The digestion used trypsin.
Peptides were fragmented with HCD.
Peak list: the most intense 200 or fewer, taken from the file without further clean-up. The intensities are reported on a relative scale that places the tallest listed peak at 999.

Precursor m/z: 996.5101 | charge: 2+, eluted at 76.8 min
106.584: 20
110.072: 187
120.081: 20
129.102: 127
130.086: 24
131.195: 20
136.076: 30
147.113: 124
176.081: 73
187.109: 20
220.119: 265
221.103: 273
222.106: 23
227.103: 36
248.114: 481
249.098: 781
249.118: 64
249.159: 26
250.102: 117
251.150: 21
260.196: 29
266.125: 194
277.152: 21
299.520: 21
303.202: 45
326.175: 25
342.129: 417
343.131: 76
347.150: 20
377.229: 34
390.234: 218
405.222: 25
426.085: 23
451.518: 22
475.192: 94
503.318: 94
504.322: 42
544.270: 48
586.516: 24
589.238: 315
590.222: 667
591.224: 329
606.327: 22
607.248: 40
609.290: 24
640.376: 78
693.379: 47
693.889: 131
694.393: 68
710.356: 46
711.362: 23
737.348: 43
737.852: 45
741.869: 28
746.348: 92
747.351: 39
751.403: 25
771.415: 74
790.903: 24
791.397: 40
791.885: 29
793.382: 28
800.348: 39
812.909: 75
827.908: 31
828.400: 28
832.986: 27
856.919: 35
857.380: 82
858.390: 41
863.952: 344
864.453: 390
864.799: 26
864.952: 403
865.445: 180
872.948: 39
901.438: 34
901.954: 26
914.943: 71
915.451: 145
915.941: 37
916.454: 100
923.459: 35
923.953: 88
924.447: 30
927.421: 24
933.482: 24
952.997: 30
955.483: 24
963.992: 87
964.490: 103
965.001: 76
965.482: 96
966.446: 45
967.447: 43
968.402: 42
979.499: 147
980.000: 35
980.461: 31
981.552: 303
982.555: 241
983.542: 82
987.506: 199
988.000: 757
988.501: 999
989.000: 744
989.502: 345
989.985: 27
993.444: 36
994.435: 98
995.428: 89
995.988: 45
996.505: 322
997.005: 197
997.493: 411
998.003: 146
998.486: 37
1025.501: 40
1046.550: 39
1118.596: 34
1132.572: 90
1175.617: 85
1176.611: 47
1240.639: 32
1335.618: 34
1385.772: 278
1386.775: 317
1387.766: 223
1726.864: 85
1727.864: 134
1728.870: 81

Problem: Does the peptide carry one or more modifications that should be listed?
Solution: No, there is none to report.

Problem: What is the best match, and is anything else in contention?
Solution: QHPEDPIGHPIMHLSGVK
Est. probability: 0.99
Not ruled out: none in contention

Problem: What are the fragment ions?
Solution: 110.07 -> imm. H | 129.10 -> y1-H2O | 130.09 -> y1-NH3 | 147.11 -> y1 | 227.10 -> PE internal | 248.11 -> b2-H2O | 249.10 -> b2-NH3 | 249.12 -> b2-H2O M+1 | 250.10 -> b2-NH3 M+1 | 251.15 -> HL internal | 266.13 -> b2 | 303.20 -> y3 | 342.13 -> PED internal | 343.13 -> PED internal M+1 | 390.23 -> y4 | 405.22 -> PIGH internal | 475.19 -> b4-NH3 | 503.32 -> y5 | 504.32 -> y5 M+1 | 589.24 -> b5-H2O | 590.22 -> b5-NH3 | 591.22 -> b5-NH3 M+1 | 607.25 -> b5 | 609.29 -> PEDPIG internal | 640.38 -> y6 | 693.38 -> y13++ | 771.42 -> y7 | 793.38 -> b14-NH3++ | 800.35 -> b7-NH3 | 857.38 -> b8-NH3 | 858.39 -> b8-NH3 M+1 | 863.95 -> y16++ | 864.45 -> y16++ M+1 | 864.95 -> y16++ M+2 | 914.94 -> b17-NH3++ | 915.45 -> b17-NH3++ M+1 | 923.46 -> b17++ | 923.95 -> y17-NH3++ | 924.45 -> y17-NH3++ M+1 | 981.55 -> y9 | 982.56 -> y9 M+1 | 987.51 -> p-H2O++ | 988.00 -> p-NH3++ | 988.50 -> p-NH3++ M+1 | 989.00 -> p-NH3++ M+2 | 989.50 -> p-NH3++ M+3 | 993.44 -> b9-H2O | 994.44 -> b9-NH3 | 996.51 -> p++ | 997.01 -> p++ M+1 | 1118.60 -> y10 | 1175.62 -> y11 | 1176.61 -> y11 M+1 | 1335.62 -> b12-NH3 | 1385.77 -> y13 | 1386.78 -> y13 M+1 | 1726.86 -> y16 | 1727.86 -> y16 M+1 | 1728.87 -> y16 M+2

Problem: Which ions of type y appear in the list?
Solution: y1, y3, y4, y5, y6, y7, y9, y10, y11, y13 and y16.

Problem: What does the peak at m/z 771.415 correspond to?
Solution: The ion observed at m/z 771.415 is y7. It represents the last 7 residues (MHLSGVK), charge 1+.